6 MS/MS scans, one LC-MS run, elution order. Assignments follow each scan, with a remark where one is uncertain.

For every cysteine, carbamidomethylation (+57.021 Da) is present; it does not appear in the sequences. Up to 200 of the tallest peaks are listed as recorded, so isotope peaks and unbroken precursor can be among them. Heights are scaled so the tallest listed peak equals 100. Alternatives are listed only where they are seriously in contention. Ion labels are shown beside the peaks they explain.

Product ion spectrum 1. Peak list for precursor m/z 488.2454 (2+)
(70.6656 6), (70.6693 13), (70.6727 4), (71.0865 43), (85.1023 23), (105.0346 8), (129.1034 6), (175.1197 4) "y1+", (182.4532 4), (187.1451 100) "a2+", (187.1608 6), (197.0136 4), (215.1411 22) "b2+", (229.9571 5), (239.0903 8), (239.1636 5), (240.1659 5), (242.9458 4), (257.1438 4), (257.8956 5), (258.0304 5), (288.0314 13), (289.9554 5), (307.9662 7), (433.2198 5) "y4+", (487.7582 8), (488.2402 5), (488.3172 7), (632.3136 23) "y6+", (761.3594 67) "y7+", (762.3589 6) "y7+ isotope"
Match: TIEAQSGNR
Confidence in the match: 75%

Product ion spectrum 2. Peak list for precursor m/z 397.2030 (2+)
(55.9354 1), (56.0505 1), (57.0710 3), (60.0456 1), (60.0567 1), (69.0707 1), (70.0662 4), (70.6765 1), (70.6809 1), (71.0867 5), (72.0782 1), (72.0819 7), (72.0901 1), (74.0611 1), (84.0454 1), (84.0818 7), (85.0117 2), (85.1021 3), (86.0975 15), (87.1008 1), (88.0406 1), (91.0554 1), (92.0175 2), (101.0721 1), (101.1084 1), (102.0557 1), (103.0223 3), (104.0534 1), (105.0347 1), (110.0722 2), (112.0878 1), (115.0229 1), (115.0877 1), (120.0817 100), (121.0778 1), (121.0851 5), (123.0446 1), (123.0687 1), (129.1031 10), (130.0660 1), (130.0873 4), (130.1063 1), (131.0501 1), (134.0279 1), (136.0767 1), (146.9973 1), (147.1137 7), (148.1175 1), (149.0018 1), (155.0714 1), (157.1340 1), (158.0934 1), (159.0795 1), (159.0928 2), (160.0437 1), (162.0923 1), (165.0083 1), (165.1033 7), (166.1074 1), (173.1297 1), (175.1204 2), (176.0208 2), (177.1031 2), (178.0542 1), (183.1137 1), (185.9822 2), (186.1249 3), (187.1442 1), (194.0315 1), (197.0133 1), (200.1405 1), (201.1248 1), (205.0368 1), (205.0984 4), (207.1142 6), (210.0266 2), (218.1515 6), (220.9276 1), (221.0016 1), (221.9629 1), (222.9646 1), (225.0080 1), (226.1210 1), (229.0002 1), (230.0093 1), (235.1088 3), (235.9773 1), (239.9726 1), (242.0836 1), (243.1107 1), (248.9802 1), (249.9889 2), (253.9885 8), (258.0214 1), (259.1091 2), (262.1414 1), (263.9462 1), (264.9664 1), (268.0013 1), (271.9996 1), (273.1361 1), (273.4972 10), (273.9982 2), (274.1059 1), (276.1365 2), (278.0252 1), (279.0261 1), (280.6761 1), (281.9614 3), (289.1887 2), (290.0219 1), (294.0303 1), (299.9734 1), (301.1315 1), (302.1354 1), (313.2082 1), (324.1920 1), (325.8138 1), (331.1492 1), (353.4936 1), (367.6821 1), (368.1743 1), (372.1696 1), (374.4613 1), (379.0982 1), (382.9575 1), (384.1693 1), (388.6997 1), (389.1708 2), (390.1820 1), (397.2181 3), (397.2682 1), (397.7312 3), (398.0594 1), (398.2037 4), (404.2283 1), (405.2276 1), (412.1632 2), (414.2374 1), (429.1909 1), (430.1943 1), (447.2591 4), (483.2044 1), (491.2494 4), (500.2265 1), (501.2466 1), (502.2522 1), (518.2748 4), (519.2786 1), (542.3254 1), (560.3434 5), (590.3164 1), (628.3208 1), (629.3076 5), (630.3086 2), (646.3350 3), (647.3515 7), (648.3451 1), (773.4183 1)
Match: unknown

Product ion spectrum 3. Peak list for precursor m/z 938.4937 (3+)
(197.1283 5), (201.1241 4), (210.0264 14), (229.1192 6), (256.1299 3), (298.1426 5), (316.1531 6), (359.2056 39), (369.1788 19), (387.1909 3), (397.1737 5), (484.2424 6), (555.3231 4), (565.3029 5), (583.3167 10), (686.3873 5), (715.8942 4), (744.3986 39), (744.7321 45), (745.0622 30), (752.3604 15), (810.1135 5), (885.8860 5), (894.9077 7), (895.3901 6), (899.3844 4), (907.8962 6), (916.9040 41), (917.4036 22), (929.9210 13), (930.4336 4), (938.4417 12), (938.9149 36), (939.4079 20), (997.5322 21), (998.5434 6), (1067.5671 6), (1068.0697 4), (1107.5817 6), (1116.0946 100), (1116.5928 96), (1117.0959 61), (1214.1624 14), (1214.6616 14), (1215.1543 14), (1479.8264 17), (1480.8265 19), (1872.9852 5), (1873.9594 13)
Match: unidentified

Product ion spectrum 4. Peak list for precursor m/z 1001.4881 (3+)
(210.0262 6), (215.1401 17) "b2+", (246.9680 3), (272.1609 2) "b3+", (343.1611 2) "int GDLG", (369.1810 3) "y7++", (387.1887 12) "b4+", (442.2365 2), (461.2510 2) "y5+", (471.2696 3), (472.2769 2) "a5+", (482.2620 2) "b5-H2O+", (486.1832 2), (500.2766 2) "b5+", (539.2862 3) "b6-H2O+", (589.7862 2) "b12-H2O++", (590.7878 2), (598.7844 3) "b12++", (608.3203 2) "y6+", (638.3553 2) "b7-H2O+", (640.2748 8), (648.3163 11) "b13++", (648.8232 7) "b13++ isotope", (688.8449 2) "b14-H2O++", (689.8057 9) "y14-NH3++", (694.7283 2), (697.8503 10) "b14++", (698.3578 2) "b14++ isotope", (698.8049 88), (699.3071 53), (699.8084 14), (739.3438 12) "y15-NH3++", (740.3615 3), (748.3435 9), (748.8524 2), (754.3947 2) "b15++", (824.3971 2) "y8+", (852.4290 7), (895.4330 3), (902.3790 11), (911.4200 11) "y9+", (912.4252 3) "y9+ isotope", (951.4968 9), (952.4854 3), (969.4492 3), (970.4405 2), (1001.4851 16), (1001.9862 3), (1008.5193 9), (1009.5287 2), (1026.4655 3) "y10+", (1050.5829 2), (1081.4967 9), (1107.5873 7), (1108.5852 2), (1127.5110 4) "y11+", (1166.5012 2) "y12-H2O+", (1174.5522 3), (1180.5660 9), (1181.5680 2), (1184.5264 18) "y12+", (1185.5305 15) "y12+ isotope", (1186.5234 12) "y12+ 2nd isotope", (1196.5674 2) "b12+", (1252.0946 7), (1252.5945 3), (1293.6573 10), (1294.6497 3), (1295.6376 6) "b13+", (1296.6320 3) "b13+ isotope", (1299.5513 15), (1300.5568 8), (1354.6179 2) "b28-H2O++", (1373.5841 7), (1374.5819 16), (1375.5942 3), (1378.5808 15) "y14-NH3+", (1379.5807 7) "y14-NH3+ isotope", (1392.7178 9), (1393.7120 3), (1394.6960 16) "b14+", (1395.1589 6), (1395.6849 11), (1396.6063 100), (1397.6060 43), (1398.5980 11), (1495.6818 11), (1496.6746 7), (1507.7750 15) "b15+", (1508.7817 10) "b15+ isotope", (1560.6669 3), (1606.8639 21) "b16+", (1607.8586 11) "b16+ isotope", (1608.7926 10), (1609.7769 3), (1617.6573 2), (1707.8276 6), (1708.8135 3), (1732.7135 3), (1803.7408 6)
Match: TIGDLGVSNDSHVVIVPNGTDSSEFGGATR selected as M+1
Confidence in the match: 90%
Backbone bonds with an ion: 17 of 29

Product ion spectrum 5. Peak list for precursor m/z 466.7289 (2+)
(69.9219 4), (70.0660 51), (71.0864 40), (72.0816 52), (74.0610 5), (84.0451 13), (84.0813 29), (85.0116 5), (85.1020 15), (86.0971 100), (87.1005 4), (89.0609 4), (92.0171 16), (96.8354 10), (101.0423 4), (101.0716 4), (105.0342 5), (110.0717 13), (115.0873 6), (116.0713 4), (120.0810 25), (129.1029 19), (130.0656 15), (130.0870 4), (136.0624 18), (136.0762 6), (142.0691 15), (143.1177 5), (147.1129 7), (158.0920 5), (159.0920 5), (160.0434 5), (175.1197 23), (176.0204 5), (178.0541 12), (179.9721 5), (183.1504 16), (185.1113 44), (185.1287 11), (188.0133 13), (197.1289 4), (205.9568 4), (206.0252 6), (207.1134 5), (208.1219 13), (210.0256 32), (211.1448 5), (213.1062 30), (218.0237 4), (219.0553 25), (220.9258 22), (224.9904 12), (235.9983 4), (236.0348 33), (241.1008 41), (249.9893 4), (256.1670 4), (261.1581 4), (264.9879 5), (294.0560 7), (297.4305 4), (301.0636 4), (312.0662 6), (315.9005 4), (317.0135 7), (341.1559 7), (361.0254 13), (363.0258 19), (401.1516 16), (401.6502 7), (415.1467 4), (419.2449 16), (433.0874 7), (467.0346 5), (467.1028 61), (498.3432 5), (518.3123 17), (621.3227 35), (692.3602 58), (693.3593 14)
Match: no reliable match

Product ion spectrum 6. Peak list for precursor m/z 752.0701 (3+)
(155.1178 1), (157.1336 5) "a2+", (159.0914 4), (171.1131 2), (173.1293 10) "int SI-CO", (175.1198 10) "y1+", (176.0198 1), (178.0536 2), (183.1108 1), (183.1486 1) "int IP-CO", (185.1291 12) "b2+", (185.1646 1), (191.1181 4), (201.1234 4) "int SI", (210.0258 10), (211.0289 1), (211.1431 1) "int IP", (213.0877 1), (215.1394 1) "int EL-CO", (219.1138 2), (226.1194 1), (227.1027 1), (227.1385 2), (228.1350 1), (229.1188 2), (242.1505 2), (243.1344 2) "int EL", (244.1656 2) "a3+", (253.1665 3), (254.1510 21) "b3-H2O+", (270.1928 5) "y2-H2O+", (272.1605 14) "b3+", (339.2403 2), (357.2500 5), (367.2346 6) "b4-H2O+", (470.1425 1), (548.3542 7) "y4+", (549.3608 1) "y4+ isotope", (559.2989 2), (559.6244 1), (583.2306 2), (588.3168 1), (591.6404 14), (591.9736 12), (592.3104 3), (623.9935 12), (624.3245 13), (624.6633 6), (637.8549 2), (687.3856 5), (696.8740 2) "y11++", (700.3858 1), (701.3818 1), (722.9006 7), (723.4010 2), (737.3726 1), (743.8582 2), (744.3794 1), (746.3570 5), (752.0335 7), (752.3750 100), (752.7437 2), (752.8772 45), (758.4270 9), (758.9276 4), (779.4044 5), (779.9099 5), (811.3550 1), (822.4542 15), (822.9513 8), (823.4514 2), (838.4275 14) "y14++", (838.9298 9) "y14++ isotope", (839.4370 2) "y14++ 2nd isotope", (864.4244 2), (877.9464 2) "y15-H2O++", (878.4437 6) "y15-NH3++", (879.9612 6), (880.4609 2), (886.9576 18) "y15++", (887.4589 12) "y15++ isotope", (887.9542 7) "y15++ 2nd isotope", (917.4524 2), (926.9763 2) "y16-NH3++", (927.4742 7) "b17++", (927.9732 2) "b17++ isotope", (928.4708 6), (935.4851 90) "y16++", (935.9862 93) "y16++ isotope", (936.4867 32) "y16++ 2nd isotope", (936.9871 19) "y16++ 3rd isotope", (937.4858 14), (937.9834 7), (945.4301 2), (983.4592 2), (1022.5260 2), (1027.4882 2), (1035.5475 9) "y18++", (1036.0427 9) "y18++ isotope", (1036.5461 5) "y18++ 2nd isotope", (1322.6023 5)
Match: LASIPPPGELREEMADFILR
Confidence in the match: 90%
Precursor mass error: +2.5 ppm
Backbone bonds with an ion: 9 of 19

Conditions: Enzyme: trypsin. Spectra were acquired on Q Exactive.